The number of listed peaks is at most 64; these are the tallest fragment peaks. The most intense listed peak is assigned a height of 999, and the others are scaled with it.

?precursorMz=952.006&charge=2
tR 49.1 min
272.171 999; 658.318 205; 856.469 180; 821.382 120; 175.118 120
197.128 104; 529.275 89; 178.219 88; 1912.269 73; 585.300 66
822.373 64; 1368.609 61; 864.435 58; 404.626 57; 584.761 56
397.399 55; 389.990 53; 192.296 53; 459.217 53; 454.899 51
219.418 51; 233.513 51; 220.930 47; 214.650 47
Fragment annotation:
y1 +R 175.118
y2 +P 272.171
y7 856.469
b2 +[Delta:H(2)C(2)]-LG 197.128
b5 +FGQ 529.275
b6 +E 658.318
b7 +Y 821.382
int(PKPFD) 585.300
Putative peptide: [Delta:H(2)C(2)]-LGFGQEYIIPKPFDPR [0.40]
Measured neutral mass: 1901.997 Da

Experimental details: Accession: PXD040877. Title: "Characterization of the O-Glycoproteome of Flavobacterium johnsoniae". The biological material was derived from Flavobacterium johnsoniae UW101. The sample: strain: UW101; extract: SDS-PAGE gel bands, trypsin digest. Digested with trypsin. MS used: Orbitrap Fusion Lumos.